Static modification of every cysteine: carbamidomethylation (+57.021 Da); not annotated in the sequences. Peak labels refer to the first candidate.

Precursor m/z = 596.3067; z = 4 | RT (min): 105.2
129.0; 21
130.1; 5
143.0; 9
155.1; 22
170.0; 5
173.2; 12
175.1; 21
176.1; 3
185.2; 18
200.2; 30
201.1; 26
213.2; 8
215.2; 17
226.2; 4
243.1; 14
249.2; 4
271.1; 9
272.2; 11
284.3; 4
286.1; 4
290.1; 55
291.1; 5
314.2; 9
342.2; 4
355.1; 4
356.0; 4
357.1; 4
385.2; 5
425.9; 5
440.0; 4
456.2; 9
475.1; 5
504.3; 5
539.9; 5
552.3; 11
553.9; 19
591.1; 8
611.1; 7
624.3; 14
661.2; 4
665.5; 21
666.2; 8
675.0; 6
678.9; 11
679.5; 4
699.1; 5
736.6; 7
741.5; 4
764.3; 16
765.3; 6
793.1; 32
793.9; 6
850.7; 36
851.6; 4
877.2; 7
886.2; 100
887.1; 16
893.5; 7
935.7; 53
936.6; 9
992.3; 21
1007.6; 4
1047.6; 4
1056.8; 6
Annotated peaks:
y1 +R	175.1
y2 +D	290.1
y4 +FD	552.3
y6 +VL	764.3
y11(2+)	678.9
y13(2+) +LD	793.1
y14(2+) +D	850.7
y15(2+) +A	886.2
y16(2+) +V	935.7
y16(3+)	624.3
y17(2+) +L	992.3
b2 +AG	129.0
b3 +A	200.2
b4 +A	271.1
b10(2+)	456.2
y2-18	272.2
a4	243.1
y5 or b8-18	665.5
y6 iso1	765.3
Best match: AGAAELVADLDRLGHEVLFDDR
Posterior probability: 99%
Runners-up: none close
Formula: C103H164N30O35
Theoretical neutral mass: 2381.1975 Da
Mass error: +0.1 ppm
Bond coverage: 14 of 21
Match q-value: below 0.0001
Neutral mass: 2381.198 Da
Order not fixed by the main ion series: A1-G2, R12-E16, V17-L18, F19-D20

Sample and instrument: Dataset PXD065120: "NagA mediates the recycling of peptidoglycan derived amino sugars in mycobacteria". Origin (species): Mycolicibacterium smegmatis. Recorded for this sample: material: whole cells; medium: Middlebrook 7H9; time: mid-exponential phase (OD600 0.8); genotype: nagA deletion mutant. The digesting enzyme was trypsin. The data come from Orbitrap Fusion. Low-resolution MS/MS; allow 0.5 m/z on fragment masses.